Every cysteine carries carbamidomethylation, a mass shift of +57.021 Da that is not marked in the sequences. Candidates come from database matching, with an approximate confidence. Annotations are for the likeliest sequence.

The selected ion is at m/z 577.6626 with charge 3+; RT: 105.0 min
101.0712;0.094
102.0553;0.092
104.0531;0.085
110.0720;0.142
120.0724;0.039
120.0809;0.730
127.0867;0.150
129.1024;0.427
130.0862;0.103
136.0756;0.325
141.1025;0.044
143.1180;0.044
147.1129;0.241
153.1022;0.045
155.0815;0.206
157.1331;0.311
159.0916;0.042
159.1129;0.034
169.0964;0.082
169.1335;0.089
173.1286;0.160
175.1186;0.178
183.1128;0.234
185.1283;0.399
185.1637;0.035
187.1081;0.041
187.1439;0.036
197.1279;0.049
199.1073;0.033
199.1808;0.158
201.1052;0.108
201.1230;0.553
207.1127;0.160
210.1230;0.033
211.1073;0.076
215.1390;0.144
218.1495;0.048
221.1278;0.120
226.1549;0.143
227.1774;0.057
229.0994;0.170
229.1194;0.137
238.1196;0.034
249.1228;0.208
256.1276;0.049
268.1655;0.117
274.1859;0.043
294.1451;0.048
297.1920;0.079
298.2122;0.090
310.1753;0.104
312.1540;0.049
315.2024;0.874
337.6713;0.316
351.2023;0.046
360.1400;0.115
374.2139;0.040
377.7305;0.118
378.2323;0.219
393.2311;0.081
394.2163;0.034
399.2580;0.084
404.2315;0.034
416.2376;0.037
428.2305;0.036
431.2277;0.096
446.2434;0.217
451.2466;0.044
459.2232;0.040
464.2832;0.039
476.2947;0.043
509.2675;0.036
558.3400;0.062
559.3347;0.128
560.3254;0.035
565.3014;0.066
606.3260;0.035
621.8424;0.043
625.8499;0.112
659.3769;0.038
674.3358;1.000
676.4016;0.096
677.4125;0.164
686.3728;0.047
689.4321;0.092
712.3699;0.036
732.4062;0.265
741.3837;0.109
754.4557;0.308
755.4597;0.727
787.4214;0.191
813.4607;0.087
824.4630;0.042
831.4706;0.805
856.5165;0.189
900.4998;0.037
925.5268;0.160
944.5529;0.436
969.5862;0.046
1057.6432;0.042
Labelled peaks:
y1 +K: 147.1129
y2 +A: 218.1495
y3 +P: 315.2024
y4 +M: 446.2434
y6 +PM: 674.3358
y6++: 337.6713
y7 +L: 787.4214
y7++: 394.2163
y8 +I: 900.4998
y12++: 625.8499
b2 +GP: 155.0815
b3 +T: 256.1276
b8: 732.4062
b9 +V: 831.4706
b9++: 416.2376
b10 +I: 944.5529
b11 +L: 1057.6432
y1-H2O: 129.1024
y1-NH3: 130.0862
y2-NH3: 201.1230
y3-H2O: 297.1920
y4-H2O: 428.2305
b3-H2O: 238.1196
b6-H2O: 560.3254
b9-H2O: 813.4607
a2: 127.0867
internal-PPGV: 351.2023
internal-PMM: 360.1400
internal-PPGVI: 464.2832
immonium M: 104.0531
Peptide: GPTPKPPGVILPMMPAK
Conf.: 0.99
Calculated monoisotopic mass: 1729.9623 Da
Backbone bonds with an ion: 11 of 16
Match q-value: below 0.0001
From protein: SH3 and PX domain-containing protein 2B (SH3PXD2B, A1X283)
Protein's organism: Homo sapiens
Precursor neutral mass: 1729.966 Da
Residues the ladder does not order: G1-P2, P4-K5, P6-G8, P12-M13

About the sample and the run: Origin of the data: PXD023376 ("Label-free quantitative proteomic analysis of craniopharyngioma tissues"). The biological source of the sample is Homo sapiens. The sample: material: tumor tissue; clinical group: papillary craniopharyngioma. Peptides were generated by digestion with trypsin. Note that the data were acquired on Q Exactive Plus with HCD fragmentation.